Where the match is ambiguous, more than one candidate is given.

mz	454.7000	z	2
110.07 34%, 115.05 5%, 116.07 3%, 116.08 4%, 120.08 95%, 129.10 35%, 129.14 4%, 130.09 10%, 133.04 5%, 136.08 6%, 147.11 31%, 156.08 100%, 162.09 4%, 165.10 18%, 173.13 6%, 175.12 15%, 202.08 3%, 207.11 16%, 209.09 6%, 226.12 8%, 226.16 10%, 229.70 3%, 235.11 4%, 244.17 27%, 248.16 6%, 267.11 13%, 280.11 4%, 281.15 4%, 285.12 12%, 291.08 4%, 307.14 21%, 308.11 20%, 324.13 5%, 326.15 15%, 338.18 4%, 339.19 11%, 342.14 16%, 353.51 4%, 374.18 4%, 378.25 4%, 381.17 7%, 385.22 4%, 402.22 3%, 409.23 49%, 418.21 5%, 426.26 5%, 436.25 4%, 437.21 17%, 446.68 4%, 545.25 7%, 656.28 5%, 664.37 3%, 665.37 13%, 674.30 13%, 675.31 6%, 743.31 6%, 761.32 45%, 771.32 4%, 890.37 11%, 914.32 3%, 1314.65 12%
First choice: FSEC(cam)HTK
Match probability: 99%
Mods: carbamidomethylation on C4 | Chemical formula: C38H57N11O13S | Explained intensity: 39% | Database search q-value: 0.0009 | Organism: Homo sapiens | Observed mass: 907.385 Da | Peptide ends: one end was not made by the enzyme | Residues the ladder does not order: none
Peak annotations:
110.07 34% imm(H), 115.05 5% ?, 116.07 3% ?, 116.08 4% ?, 120.08 95% imm(F), 129.10 35% y1-H2O+, 129.14 4% ?, 130.09 10% y1-NH3+, 133.04 5% imm(C(cam)), 136.08 6% ?, 147.11 31% y1+, 156.08 100% ?, 162.09 4% ?, 165.10 18% ?, 173.13 6% ?, 175.12 15% ?, 202.08 3% ?, 207.11 16% a2+, 209.09 6% ?, 226.12 8% ?, 226.16 10% ?, 229.70 3% ?, 235.11 4% b2+, 244.17 27% ?, 248.16 6% y2+, 267.11 13% ?, 280.11 4% ?, 281.15 4% ?, 285.12 12% ?, 291.08 4% ?, 307.14 21% ?, 308.11 20% ?, 324.13 5% ?, 326.15 15% ?, 338.18 4% ?, 339.19 11% ?, 342.14 16% ?, 353.51 4% ?, 374.18 4% ?, 378.25 4% ?, 381.17 7% y6++, 385.22 4% y3+, 402.22 3% ?, 409.23 49% ?, 418.21 5% ?, 426.26 5% ?, 436.25 4% ?, 437.21 17% ?, 446.68 4% ?, 545.25 7% y4+, 656.28 5% y5-H2O+, 664.37 3% ?, 665.37 13% ?, 674.30 13% y5+, 675.31 6% ?, 743.31 6% y6-H2O+, 761.32 45% y6+, 771.32 4% ?, 890.37 11% ?, 914.32 3% ?, 1314.65 12% ?

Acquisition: The biological source of the sample is Homo sapiens. The study asks how the ubiquitin ligase adaptor SPOP modifies ZMYND8 in clear cell renal cell carcinoma and drives mTOR inhibitor resistance. For this dataset, tagged ZMYND8 was co-expressed with ubiquitin and SPOP in 293T cells and immunopurified (anti-HA or anti-Flag) to map ubiquitination sites. The proteins were cleaved with trypsin. Mass spectrometer: LTQ Orbitrap Elite. These are deconvoluted peaks, so an ion of higher charge, the precursor included, can appear at its 1+ m/z.